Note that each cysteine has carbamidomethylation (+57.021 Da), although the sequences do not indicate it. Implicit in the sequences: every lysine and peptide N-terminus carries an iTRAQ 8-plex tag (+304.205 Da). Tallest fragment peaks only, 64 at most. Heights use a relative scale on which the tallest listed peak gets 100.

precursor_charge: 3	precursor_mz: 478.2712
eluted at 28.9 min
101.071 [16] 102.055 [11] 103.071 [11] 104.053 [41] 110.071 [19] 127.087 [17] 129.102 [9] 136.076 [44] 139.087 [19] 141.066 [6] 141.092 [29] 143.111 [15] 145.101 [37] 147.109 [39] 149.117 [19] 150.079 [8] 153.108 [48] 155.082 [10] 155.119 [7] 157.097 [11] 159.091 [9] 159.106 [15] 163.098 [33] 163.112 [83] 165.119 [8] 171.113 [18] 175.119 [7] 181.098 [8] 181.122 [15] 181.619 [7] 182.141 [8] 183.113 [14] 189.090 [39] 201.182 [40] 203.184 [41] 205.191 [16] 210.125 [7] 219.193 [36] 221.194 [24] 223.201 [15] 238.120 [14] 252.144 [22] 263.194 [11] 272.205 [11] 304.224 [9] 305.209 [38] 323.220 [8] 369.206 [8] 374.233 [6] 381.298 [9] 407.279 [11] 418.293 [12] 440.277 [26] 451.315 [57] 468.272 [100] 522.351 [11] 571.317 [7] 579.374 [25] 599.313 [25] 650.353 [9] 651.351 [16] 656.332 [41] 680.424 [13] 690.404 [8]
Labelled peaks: 451.32 [y1]; 522.35 [y2]; 579.37 [y3]; 680.42 [y4]; 468.27 [b1]; 599.31 [b2]; 656.33 [b3]; 440.28 [a1]; 571.32 [a2]; 104.05 [imm(M)]; 136.08 [imm(Y)]; 305.21 [whole tag]
Candidate peptides:
1) YMGPTGAK	secure
PTMs: only the fixed ones; Formula: C50[13C]14H105N15[15N]2O17S; Calculated monoisotopic mass: 1431.8005 Da; Error: -6.1 ppm; Intensity explained: 32%; Backbone bonds with an ion: 7 of 7; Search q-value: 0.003; Measured neutral mass: 1431.792 Da

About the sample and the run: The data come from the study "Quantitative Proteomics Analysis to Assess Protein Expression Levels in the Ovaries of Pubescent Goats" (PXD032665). Sample source (organism): Capra hircus. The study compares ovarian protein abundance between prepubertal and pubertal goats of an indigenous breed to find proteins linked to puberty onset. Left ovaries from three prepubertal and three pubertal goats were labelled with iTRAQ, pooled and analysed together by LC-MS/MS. enzyme=trypsin. Spectra were acquired on Q Exactive HF.